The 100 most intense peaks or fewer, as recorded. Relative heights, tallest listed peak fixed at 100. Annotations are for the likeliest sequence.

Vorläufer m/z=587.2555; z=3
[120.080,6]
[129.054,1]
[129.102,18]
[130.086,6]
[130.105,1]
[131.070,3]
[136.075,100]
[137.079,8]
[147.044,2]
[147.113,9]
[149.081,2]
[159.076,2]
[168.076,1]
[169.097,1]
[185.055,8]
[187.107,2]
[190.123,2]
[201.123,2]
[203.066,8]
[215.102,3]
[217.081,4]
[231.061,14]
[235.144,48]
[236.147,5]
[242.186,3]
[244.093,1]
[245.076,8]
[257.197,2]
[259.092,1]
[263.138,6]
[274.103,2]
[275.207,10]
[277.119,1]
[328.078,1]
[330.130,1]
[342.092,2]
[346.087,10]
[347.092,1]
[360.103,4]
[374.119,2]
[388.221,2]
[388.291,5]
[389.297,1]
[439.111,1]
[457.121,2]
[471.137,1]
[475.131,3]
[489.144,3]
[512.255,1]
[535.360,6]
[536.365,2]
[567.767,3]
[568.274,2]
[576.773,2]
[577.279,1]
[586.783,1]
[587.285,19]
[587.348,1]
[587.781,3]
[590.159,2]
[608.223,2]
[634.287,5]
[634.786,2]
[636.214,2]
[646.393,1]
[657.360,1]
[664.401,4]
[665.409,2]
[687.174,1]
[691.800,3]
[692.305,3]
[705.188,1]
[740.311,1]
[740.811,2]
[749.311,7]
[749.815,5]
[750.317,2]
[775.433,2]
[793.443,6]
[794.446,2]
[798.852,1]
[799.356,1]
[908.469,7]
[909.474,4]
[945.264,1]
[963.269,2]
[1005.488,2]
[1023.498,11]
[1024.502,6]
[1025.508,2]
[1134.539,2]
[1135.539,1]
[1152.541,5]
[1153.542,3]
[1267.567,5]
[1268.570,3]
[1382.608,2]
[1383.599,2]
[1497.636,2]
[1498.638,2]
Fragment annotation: imm(F) = 120.080, y1-H2O = 129.102, y1-NH3 = 130.086, y1-H2O M+1 = 130.105, imm(Y) = 136.075, imm(Y) M+1 = 137.079, y1 = 147.113, internal VD-CO = 187.107, internal DD-CO = 203.066, internal VD = 215.102, internal DE-CO = 217.081, internal DD = 231.061, a2 = 235.144, a2 M+1 = 236.147, internal LK = 242.186, internal DE = 245.076, y2-H2O = 257.197, internal EE = 259.092, b2 = 263.138, y2 = 275.207, internal EF = 277.119, internal VDD = 330.130, internal DDE-H2O = 342.092, internal DDD = 346.087, internal DDD M+1 = 347.092, internal DDE = 360.103, internal DEE = 374.119, y6-H2O++ = 388.221, y3 = 388.291, y3 M+1 = 389.297, internal DDDE = 475.131, internal EDDE = 489.144, y8++ = 512.255, y4 = 535.360, y4 M+1 = 536.365, y9-H2O++ = 567.767, y9-H2O++ M+1 = 568.274, y9++ = 576.773, y9++ M+1 = 577.279, b5 = 608.223, y10++ = 634.287, y10++ M+1 = 634.786, y5-H2O = 646.393, y5 = 664.401, y5 M+1 = 665.409, y11++ = 691.800, y11++ M+1 = 692.305, y12-H2O++ = 740.311, y12-H2O++ M+1 = 740.811, y12++ = 749.311, y12++ M+1 = 749.815, y12++ M+2 = 750.317, y6-H2O = 775.433, y6 = 793.443, y6 M+1 = 794.446, y13++ = 798.852, y13++ M+1 = 799.356, y7 = 908.469, y7 M+1 = 909.474, y8-H2O = 1005.488, y8 = 1023.498, y8 M+1 = 1024.502, y8 M+2 = 1025.508, y9-H2O = 1134.539, y9-H2O M+1 = 1135.539, y9 = 1152.541, y9 M+1 = 1153.542, y10 = 1267.567, y10 M+1 = 1268.570
Peptide candidates:
1) YVDDDEDDEEFLKK (near certain)
Modified residues: none; Matched intensity: 85%; Bond coverage: 13 of 13; Protein match: RanBP2-type domain-containing protein (AXG93_115s1750, A0A176W657); Species: Marchantia polymorpha; Neutral mass: 1758.745 Da; Residues the ladder does not order: none

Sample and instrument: The sample comes from Marchantia polymorpha. The peptides come from proteins digested with trypsin. Fragment spectra were generated by HCD and measured on Orbitrap Exploris 480.